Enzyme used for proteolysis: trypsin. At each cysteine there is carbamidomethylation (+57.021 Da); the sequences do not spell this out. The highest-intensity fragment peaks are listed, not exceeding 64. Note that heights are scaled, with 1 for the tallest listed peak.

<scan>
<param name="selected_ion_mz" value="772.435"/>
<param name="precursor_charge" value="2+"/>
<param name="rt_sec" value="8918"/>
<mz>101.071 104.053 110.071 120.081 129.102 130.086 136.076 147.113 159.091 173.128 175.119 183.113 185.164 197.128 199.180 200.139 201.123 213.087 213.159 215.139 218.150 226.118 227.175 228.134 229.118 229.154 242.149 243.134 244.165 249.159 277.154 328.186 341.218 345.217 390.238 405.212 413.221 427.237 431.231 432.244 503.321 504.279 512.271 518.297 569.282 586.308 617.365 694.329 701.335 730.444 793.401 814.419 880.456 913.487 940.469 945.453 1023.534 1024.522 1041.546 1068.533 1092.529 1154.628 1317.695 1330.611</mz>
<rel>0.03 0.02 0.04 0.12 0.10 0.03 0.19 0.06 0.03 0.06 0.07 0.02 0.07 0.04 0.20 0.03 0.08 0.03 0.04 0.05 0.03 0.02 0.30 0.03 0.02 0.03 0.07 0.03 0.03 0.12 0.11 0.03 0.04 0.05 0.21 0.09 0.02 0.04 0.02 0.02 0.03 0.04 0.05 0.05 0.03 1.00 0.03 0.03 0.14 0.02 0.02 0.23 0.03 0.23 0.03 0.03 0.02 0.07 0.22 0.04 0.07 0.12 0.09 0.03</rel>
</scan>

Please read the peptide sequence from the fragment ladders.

The precursor ion (m/z 772.435, charge 2+) has a neutral mass of 1542.855 Da.

Here is the y series, read from the C-terminus and starting from water plus a proton (19.018):
y1 175.119: +156.101 = R
y ion 586.308: +411.189 = a gap (residues unknown)
y ion 701.335: +115.027 = D
y ion 814.419: +113.084 = L/I
y ion 913.487: +99.068 = V
y ion 1041.546: +128.059 = Q
y ion 1154.628: +113.082 = L/I
y ion 1317.695: +163.067 = Y
From the last y ion to the whole peptide (MH+): 226.17 = tentatively L/I + L/I

b series, read from the N-terminus, beginning at a proton (1.007):
b2 227.175: +226.168 = tentatively L/I + L/I
b3 390.238: +163.063 = Y
b4 503.321: +113.083 = L/I
b6 730.444: +227.123 = a gap (could be A + R, or L/I + N, or Q + V, in either order)

What the steps support is [gap 226.168]YLQVLD[gap 411.189]R; they leave the rest open. Any L could be I.

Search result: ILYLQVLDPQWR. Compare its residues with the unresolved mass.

226.168: IL, 226.168 by calculation
411.189: PQW, 411.191 by calculation
Peptide mass: 1542.856 Da (calculated).

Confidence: confident
Fragment assignments: 175.119 = y1 | 586.308 = y4 | 701.335 = y5 | 814.419 = y6 | 913.487 = y7 | 1041.546 = y8 | 1154.628 = y9 | 1317.695 = y10 | 227.175 = b2 | 390.238 = b3 | 503.321 = b4 | 730.444 = b6 | 569.282 = y4-NH3 | 1023.534 = y8-H2O | 1024.522 = y8-NH3 | 512.271 = y8-H2O 2+ | 199.180 = a2 | 185.164 = int(VL-CO) | 200.139 = int(QV-CO) | 201.123 = int(LD-CO) | 213.087 = int(DP) | 213.159 = int(VL) | 226.118 = int(PQ) | 228.134 = int(QV) | 229.118 = int(LD) | 242.149 = int(LQ) | 249.159 = int(LY-CO) | 277.154 = int(LY) | 328.186 = int(VLD) | 341.218 = int(LQV) | 405.212 = int(YLQ) | 504.279 = int(YLQV) | 518.297 = int(LYLQ) | 101.071 = imm Q | 136.076 = imm Y | 159.091 = imm W